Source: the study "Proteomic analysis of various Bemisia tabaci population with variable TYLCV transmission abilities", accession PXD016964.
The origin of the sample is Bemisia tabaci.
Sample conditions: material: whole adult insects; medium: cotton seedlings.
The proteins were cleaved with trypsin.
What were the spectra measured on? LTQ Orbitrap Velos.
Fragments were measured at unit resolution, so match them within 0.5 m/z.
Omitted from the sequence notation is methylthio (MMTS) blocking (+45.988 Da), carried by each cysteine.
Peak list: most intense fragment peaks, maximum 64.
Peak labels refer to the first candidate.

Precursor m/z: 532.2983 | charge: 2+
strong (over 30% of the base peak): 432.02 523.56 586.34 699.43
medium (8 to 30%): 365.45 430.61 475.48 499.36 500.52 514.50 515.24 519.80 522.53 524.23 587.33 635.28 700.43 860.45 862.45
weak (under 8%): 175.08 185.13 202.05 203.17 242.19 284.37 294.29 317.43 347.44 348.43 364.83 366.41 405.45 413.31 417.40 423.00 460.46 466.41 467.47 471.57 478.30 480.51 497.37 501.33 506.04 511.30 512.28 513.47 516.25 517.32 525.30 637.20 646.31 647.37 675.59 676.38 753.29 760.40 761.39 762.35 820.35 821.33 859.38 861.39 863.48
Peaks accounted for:
523.56,p-H2O^2
586.34,y5
699.43,y6
432.02,y7^2
499.36,y4
524.23,p-NH3^2
475.48,y8^2
587.33,y5+i
700.43,y6+i
862.45,y7
500.52,y4+i
761.39,b7
478.30,b4
863.48,y7+i
175.08,y1
202.05,b2
762.35,b7+i
185.13,b2-NH3
Top candidate: NSYLSPVKR (confidence 99%)
Modifications: none
Elemental formula: C47H78N14O14
Calculated mass: 1062.5822 Da
Measured neutral mass: 1062.582 Da